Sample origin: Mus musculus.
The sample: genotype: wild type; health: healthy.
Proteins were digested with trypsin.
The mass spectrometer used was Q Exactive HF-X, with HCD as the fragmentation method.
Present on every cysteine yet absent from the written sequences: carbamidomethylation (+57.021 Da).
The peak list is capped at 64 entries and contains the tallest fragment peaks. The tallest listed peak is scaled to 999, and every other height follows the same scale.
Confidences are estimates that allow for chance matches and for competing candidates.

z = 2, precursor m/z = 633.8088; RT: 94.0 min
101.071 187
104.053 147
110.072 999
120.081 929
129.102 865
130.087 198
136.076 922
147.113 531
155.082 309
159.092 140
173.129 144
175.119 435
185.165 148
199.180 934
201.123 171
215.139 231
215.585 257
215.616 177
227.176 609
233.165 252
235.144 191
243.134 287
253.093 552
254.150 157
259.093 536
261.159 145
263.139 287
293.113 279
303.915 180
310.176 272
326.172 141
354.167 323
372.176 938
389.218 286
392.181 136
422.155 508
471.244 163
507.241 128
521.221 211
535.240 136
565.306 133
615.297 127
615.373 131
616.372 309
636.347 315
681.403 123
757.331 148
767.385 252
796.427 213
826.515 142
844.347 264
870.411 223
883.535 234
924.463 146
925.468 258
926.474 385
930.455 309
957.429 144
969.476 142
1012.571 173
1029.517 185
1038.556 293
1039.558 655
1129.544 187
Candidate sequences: {"HDELFSDIYK": 0.65, "none of these": 0.35}
Precursor neutral mass: 1265.603 Da
Peak labels:
101.071 187 ?
104.053 147 ?
110.072 999 imm. H
120.081 929 imm. F
129.102 865 y1-H2O
130.087 198 y1-NH3
136.076 922 imm. Y
147.113 531 y1
155.082 309 ?
159.092 140 ?
173.129 144 ?
175.119 435 ?
185.165 148 ?
199.180 934 ?
201.123 171 ?
215.139 231 ?
215.585 257 ?
215.616 177 ?
227.176 609 ?
233.165 252 ?
235.144 191 ?
243.134 287 ?
253.093 552 b2
254.150 157 ?
259.093 536 ?
261.159 145 ?
263.139 287 ?
293.113 279 ?
303.915 180 ?
310.176 272 y2
326.172 141 ?
354.167 323 ?
372.176 938 ?
389.218 286 ?
392.181 136 internal-DIY
422.155 508 ?
471.244 163 ?
507.241 128 ?
521.221 211 ?
535.240 136 ?
565.306 133 ?
615.297 127 ?
615.373 131 ?
616.372 309 ?
636.347 315 ?
681.403 123 ?
757.331 148 ?
767.385 252 ?
796.427 213 ?
826.515 142 ?
844.347 264 b7
870.411 223 ?
883.535 234 ?
924.463 146 ?
925.468 258 ?
926.474 385 ?
930.455 309 ?
957.429 144 b8
969.476 142 ?
1012.571 173 ?
1029.517 185 ?
1038.556 293 ?
1039.558 655 ?
1129.544 187 y9